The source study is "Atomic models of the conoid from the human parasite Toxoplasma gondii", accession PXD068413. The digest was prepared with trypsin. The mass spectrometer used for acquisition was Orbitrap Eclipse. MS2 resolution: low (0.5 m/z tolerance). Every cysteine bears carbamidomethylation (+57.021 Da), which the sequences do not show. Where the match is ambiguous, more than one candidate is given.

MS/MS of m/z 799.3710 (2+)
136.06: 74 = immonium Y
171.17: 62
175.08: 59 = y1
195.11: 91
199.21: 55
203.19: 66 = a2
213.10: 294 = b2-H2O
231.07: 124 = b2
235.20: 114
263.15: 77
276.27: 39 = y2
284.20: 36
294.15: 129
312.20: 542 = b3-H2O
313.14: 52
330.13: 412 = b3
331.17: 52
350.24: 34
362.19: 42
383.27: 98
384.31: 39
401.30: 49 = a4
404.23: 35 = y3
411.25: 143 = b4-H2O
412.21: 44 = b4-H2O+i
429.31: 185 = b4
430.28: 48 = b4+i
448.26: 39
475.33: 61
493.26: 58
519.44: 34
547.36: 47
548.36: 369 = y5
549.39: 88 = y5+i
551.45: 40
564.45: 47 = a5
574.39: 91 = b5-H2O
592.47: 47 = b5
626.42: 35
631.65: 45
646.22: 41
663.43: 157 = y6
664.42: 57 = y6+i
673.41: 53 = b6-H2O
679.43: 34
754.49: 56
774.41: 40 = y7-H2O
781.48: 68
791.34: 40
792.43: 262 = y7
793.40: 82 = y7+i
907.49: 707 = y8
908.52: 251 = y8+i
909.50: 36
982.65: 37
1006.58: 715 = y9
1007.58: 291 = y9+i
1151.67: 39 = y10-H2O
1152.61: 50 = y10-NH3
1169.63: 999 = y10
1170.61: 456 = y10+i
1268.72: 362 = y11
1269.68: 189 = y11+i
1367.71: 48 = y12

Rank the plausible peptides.
ETVVYVDEDGSQTR
Confidence in the match: high
Next best: none in contention